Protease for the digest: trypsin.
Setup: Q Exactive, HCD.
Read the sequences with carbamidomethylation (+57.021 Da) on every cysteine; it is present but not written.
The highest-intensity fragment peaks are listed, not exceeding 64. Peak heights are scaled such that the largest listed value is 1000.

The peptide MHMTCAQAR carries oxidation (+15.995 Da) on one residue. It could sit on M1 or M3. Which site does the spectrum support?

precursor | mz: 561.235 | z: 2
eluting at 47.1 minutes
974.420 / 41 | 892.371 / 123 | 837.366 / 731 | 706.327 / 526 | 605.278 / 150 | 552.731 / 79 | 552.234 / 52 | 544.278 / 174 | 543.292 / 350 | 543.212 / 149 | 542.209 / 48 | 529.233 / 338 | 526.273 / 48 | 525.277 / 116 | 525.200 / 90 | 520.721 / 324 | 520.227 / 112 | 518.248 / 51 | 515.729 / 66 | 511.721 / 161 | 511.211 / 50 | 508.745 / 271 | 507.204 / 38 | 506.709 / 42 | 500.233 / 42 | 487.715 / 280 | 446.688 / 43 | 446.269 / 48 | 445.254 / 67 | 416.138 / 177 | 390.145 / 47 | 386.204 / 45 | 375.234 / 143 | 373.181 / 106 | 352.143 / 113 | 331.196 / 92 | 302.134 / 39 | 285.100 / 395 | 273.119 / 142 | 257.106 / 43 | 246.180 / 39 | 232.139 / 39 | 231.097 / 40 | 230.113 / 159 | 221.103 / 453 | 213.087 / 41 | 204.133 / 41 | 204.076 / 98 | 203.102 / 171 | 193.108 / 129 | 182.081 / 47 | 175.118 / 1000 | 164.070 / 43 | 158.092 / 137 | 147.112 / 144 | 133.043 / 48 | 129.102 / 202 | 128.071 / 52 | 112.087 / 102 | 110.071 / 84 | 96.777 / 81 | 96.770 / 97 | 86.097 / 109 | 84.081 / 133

The peptide is M[Oxidation]HMTCAQAR; the site is M1. ion(s): b2 at 285.100, y8++ at 487.715 and y7 at 837.366 | fits: M1 | does not fit: M3.

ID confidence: 0.99
Annotated peaks: 175.12 (y1) | 837.37 (y7) | 706.33 (y6) | 221.10 (b2-CH4SO) | 285.10 (b2) | 529.23 (precursor-CH4SO++) | 487.72 (y8++) | 416.14 (b3) | 605.28 (y5) | 158.09 (y1-NH3) | 352.14 (b3-CH4SO) | 112.09 (Imm-R-NH3) | 110.07 (Imm-H) | 445.25 (y4) | 552.23 (precursor-H2O++) | 133.04 (Imm-C(cam)) | 257.11 (a2) | 974.42 (y8)